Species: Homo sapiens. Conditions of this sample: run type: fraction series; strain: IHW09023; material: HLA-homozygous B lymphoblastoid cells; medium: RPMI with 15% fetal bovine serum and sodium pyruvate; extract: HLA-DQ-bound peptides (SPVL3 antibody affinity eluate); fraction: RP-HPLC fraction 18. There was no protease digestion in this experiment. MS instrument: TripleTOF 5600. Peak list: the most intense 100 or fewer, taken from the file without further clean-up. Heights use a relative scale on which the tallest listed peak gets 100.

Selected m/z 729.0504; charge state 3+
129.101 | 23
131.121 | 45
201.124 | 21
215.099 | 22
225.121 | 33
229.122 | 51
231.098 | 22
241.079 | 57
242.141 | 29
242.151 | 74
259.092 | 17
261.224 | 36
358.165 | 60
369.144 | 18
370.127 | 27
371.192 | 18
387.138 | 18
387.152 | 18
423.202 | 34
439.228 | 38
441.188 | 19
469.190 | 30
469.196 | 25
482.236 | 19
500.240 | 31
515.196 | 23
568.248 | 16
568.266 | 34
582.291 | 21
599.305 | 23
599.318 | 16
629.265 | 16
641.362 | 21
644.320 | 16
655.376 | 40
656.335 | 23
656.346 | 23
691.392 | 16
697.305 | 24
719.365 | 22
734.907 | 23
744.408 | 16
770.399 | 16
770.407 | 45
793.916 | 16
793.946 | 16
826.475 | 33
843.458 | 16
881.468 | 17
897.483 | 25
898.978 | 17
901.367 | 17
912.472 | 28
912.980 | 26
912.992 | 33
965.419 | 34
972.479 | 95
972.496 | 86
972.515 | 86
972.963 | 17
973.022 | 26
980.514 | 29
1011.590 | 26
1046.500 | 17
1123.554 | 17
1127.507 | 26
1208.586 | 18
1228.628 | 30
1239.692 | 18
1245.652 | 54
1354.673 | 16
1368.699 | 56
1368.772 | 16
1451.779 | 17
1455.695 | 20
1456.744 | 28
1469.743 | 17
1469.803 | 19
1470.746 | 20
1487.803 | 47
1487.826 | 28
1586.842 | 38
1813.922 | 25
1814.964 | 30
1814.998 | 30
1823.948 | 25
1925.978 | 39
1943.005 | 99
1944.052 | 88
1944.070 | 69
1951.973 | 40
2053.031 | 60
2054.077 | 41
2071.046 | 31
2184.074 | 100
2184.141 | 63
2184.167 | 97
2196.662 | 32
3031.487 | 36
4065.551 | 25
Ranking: {"IQEEVVEIDGKQVQQKDVT": "fairly confident"}
PTMs: none; Calculated monoisotopic mass: 2184.1274 Da; Error: +0.9 ppm; Share of listed intensity explained: 29%; Order not shown by the fragments: I1-Q2, E7-I8, D9-Q12, V13-T19
Fragment matches: 1245.652 y11, 1487.803 y13, 744.408 y13 2+, 1586.842 y14, 793.916 y14 2+, 843.458 y15 2+, 1814.964 y16, 1944.052 y17, 972.496 y17 2+, 242.151 b2, 371.192 b3, 500.240 b4, 599.305 b5, 1368.699 b12, 201.124 y2-H2O, 1228.628 y11-NH3, 1469.743 y13-H2O, 1470.746 y13-NH3, 898.978 y16-H2O 2+, 1925.978 y17-H2O, 2054.077 y18-H2O, 225.121 b2-NH3, 482.236 b4-H2O, 582.291 b5-NH3, 358.165 int EEV, 369.144 int QEE-H2O, 387.152 int QEE